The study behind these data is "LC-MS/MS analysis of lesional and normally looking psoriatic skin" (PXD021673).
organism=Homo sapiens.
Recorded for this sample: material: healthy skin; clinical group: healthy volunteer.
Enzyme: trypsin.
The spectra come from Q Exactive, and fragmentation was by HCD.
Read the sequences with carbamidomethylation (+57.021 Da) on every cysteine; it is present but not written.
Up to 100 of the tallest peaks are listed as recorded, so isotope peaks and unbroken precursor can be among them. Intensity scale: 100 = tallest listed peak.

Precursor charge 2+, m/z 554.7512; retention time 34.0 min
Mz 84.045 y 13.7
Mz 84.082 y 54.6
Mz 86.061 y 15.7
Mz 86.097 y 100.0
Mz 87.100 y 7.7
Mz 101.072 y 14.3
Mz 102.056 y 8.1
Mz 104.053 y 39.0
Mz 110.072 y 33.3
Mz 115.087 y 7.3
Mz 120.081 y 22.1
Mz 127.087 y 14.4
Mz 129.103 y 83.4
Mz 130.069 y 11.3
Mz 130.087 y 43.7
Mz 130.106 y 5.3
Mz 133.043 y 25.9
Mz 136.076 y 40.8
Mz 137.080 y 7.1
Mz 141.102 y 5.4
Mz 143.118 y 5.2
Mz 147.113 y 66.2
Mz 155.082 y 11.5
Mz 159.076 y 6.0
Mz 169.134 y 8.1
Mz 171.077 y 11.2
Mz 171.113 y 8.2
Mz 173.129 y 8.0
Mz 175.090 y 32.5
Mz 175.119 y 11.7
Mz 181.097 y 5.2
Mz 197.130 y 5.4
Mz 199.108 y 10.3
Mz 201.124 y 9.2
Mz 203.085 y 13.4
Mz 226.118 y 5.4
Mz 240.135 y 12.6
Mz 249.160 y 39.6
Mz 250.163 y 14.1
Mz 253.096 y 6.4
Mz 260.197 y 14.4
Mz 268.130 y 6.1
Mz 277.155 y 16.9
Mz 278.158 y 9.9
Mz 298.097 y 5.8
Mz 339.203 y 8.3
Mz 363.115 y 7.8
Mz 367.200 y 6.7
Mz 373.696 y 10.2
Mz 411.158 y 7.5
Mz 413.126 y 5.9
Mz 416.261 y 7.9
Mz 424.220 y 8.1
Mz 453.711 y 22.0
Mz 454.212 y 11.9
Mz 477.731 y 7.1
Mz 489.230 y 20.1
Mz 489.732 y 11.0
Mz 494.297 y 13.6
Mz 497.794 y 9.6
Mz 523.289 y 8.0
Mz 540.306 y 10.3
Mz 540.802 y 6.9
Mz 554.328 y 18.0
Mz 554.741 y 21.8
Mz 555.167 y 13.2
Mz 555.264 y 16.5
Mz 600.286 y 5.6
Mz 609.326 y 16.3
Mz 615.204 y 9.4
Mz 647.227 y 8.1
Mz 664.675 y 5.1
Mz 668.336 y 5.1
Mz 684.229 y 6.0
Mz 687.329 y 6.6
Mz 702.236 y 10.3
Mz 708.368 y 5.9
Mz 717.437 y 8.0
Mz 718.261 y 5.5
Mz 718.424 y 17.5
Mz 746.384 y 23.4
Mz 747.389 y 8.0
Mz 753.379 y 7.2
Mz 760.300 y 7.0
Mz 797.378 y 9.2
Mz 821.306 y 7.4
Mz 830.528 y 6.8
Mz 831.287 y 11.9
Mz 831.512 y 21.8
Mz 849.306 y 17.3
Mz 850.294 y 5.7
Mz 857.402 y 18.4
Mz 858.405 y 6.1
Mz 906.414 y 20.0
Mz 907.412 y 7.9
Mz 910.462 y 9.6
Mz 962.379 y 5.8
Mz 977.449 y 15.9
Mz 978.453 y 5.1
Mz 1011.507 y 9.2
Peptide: MACHDSFLK
Confidence: 99%
Mods: only the fixed ones
Error: +3.3 ppm
Explained intensity: 55%
Precursor neutral mass: 1107.488 Da
Peptide ends: one end was not made by the enzyme
Order not fixed by the main ion series: none
Peak annotations: y_1 147.113 | y_2 260.197 | y_4 494.297 | y_5 609.326 | y_6 746.384 | y_6++ 373.696 | y_7 906.414 | y_7++ 453.711 | y_8 977.449 | y_8++ 489.230 | b_2 203.085 | b_3 363.115 | b_5 615.204 | b_6 702.236 | b_7 849.306 | b_8 962.379 | y_1-H2O 129.103 | y_1-NH3 130.087 | b_6-H2O 684.229 | b_7-H2O 831.287 | a_2 175.090 | a_7 821.306 | internal-HD 253.096 | internal-CH 298.097 | internal-CHD 413.126 | Imm-K-NH3 84.082 | Imm-L/I 86.097 | Imm-M 104.053 | Imm-H 110.072 | Imm-F 120.081 | Imm-C(cam) 133.043 | Imm-L/I isotope 87.100 | y_1-H2O isotope 130.106 | y_7++ isotope 454.212 | y_8++ isotope 489.732 | y_6 isotope 747.389 | y_7 isotope 907.412 | y_8 isotope 978.453